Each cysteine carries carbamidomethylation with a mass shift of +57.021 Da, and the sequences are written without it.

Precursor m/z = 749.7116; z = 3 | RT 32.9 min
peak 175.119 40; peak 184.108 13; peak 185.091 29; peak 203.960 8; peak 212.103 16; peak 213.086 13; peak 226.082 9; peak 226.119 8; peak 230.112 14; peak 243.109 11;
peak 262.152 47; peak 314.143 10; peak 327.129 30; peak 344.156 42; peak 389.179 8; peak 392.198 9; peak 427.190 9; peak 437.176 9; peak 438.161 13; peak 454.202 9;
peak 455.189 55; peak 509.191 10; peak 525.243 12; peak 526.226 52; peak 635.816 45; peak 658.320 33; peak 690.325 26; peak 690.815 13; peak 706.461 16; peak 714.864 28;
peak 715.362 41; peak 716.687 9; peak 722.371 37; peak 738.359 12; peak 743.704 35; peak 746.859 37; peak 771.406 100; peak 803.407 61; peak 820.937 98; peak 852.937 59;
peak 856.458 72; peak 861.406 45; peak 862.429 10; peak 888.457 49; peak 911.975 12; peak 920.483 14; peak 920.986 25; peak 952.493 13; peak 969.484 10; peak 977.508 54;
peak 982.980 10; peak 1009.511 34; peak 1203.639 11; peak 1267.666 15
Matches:
1. QTNQAVLISM(+15.99)QRPGSQTESR - high, 99%
Formula: C90H155N31O34S | Precursor mass error: +2.5 ppm | Cleavages seen: 10 of 19 | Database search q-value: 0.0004 | Precursor neutral mass: 2246.113 Da | Residues the ladder does not order: Q1-T2, S9-R12, P13-E18
Labelled peaks: 175.119 -> y1, 262.152 -> y2, 861.406 -> y8, 690.325 -> y12++, 746.859 -> y13++, 803.407 -> y14++, 852.937 -> y15++, 888.457 -> y16++, 952.493 -> y17++, 1009.511 -> y18++, 230.112 -> b2, 344.156 -> b3, 658.320 -> y12-CH4SO++, 714.864 -> y13-CH4SO++, 738.359 -> y13-NH3++, 771.406 -> y14-CH4SO++, 820.937 -> y15-CH4SO++, 856.458 -> y16-CH4SO++, 920.483 -> y17-CH4SO++, 977.508 -> y18-CH4SO++, 212.103 -> b2-H2O, 213.086 -> b2-NH3, 327.129 -> b3-NH3, 454.202 -> b4-H2O, 455.189 -> b4-NH3, 525.243 -> b5-H2O, 526.226 -> b5-NH3, 743.704 -> precursor-H2O+++, 243.109 -> internal-NQ, 314.143 -> internal-NQA, 715.362 -> y13-CH4SO++ isotope, 920.986 -> y17-CH4SO++ isotope

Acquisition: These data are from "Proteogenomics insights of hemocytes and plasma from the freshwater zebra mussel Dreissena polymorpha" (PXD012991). Sample: Dreissena polymorpha. Proteins were subjected to digestion with trypsin. The peptides were measured on Q Exactive.